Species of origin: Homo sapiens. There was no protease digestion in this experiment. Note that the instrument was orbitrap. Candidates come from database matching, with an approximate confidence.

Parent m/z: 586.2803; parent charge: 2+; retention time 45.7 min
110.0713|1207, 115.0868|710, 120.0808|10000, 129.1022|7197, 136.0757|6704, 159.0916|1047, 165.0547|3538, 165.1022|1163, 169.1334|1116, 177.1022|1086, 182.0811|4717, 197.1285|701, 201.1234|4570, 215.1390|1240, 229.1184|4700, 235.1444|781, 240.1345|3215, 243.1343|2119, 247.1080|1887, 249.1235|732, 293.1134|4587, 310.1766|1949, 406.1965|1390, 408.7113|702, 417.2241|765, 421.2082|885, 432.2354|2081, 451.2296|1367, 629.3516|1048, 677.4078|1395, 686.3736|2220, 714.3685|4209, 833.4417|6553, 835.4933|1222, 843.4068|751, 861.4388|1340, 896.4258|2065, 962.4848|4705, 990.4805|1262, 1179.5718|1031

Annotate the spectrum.
182.08 y1 +Y, 896.43 y7, 432.24 b3 +FQR, 714.37 b6 +PQG, 861.44 b7 +F, 990.48 b8 +E, 293.11 y2-H2O, 686.37 a6, 833.44 a7, 962.48 a8, 120.08 imm F, 136.08 imm Y

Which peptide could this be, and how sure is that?
FQRPQGFEY
Conf.: 99%

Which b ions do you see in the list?
b3, b6, b7 and b8.

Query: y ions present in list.
y1 and y7.